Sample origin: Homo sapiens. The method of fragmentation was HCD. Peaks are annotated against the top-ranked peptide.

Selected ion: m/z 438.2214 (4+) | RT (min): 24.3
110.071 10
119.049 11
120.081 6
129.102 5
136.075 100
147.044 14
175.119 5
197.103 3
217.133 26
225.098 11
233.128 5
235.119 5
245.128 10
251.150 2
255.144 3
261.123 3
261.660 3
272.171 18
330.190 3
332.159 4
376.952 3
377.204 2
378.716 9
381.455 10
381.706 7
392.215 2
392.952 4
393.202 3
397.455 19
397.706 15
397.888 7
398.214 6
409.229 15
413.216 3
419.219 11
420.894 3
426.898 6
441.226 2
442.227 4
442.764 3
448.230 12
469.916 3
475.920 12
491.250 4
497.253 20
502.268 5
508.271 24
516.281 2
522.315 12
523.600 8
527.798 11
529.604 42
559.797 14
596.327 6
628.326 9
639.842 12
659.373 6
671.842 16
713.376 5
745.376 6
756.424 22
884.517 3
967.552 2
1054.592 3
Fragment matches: 175.119 = y1 +R, 272.171 = y2 +P, 409.229 = y3 +H, 522.315 = y4 +L, 261.660 = y4(2+), 659.373 = y5 +H, 330.190 = y5(2+), 756.424 = y6 +P, 378.716 = y6(2+), 884.517 = y7 +K, 442.764 = y7(2+), 516.281 = y8(2+) +M(ox), 559.797 = y9(2+) +S, 628.326 = y10(2+) +H, 419.219 = y10(3+), 671.842 = y11(2+) +S, 448.230 = y11(3+), 745.376 = y12(2+) +F, 497.253 = y12(3+), 529.604 = y13(3+) +P, 397.455 = y13(4+), 261.123 = b2 +YP, 255.144 = y2-NH3, 967.552 = y8-CH4SO, 1054.592 = y9-CH4SO, 527.798 = y9-CH4SO(2+), 596.327 = y10-CH4SO(2+), 639.842 = y11-CH4SO(2+), 713.376 = y12-CH4SO(2+), 233.128 = a2, 197.103 = internal SH-CO, 217.133 = internal PF-CO, 225.098 = internal SH, 235.119 = internal PH, 245.128 = internal PF, 251.150 = internal HL, 332.159 = internal PFS, 110.071 = immonium H, 120.081 = immonium F, 136.075 = immonium Y, 397.706 = y13(4+) M+1
Leading candidate: YPFSHSM(ox)KPHLHPR (0.99)
Modifications: oxidation on M7
Backbone bonds with an ion: 13 of 13
Protein match: Lysozyme g-like protein 2 (LYG2, Q86SG7)
Precursor neutral mass: 1748.856 Da